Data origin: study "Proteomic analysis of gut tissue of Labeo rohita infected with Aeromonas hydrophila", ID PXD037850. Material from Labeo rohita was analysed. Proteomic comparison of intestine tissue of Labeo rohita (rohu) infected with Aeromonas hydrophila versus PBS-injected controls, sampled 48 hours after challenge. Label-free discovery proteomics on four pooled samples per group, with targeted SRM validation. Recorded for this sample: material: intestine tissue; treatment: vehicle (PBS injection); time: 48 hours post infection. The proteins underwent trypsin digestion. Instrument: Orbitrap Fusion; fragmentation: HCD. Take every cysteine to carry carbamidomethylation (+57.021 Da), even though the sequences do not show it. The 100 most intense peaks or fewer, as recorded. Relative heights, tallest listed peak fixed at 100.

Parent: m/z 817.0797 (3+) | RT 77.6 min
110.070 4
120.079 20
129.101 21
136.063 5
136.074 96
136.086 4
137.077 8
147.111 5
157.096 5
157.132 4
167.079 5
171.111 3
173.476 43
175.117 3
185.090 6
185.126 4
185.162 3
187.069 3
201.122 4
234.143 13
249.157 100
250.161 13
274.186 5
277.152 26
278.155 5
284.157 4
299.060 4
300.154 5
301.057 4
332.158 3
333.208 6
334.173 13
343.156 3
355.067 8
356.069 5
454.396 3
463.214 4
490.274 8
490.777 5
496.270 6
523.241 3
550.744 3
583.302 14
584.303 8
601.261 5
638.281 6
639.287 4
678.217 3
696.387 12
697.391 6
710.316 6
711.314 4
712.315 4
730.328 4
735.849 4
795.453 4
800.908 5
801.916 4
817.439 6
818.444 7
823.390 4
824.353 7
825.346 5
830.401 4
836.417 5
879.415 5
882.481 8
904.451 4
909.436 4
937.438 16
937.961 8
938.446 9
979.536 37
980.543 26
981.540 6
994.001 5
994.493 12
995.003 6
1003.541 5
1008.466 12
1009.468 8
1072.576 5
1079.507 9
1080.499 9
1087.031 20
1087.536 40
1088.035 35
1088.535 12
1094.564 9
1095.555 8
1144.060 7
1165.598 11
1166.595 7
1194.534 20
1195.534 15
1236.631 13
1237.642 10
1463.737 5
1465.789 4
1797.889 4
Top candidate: YLGELSDAHNLAADPSVISYVSK (almost certain)
Precursor mass error: +0.0 ppm | Matched intensity: 64% | Bond coverage: 17 of 22 | Order taken from the database: Y1-L2, L5-A8, H9-N10
Matched peaks: y1 at 147.111 | y2 at 234.143 | y3 at 333.208 | y4 at 496.270 | y5 at 583.302 | y6 at 696.387 | y7 at 795.453 | y8 at 882.481 | y9 at 979.536 | y9^2 at 490.274 | y10 at 1094.564 | y11 at 1165.598 | y12 at 1236.631 | y15^2 at 800.908 | y19^2 at 994.001 | y21^2 at 1087.031 | b2 at 277.152 | b3 at 334.173 | b4 at 463.214 | b10^2 at 550.744 | y1-18 at 129.101 | a2 at 249.157 | int PS-28 at 157.096 | int LA-28 at 157.132 | int PS-18 at 167.079 | int LG at 171.111 | int PS at 185.090 | int LA at 185.126 | int GE at 187.069 | int LS at 201.122 | int PSV at 284.157 | int LGE at 300.154 | immonium H at 110.070 | immonium Y at 136.074 | immonium Y+i at 137.077 | a2+i at 250.161 | b2+i at 278.155 | y9^2+i at 490.777 | y5+i at 584.303 | y6+i at 697.391 | y9+i at 980.543 | y9+2i at 981.540 | y21^2+i at 1087.536 | y21^2+2i at 1088.035 | y21^2+3i at 1088.535 | y11+i at 1166.595 | y12+i at 1237.642